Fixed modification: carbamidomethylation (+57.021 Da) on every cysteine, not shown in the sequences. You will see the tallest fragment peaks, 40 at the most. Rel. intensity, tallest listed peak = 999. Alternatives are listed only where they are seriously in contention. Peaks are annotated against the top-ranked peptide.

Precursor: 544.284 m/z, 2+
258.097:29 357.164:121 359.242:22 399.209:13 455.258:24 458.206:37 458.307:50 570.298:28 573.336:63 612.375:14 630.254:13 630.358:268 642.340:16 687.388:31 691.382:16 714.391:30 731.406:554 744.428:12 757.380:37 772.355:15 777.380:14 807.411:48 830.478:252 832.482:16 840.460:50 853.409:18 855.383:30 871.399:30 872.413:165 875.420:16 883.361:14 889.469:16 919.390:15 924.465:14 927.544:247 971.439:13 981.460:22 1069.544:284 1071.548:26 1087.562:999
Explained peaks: y3 +AIR (359.242) | y4 +V (458.307) | y5 +D (573.336) | y6 +G (630.358) | y7 +T (731.406) | y8 +V (830.478) | y9 +P (927.544) | b3 +CPV (357.164) | b4 +T (458.206) | b6 +GD (630.254) | y7-NH3 (714.391) | y9-H2O(2+) (455.258) | prec (1087.562)
Match: CPVTGDVAIR, near certain
Modifications: only the fixed ones | Chemical formula: C45H78N14O15S | Monoisotopic mass: 1086.5492 Da | Intensity explained: 73% | Bond coverage: 7 of 9 | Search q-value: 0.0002

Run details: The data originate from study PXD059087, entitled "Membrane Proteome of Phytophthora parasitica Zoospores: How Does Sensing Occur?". The biological material was derived from Phytophthora nicotianae. The sample: material: zoospore flagella membrane fraction; time: zoospore stage; medium: V8 liquid medium, then 2% water agar for 7 days, zoospores released in water; extract: membrane-enriched (Mem-PER), SDS-PAGE gel band in-gel tryptic digest. Protein digestion was performed with trypsin. The mass spectrometer used for acquisition was timsTOF Pro.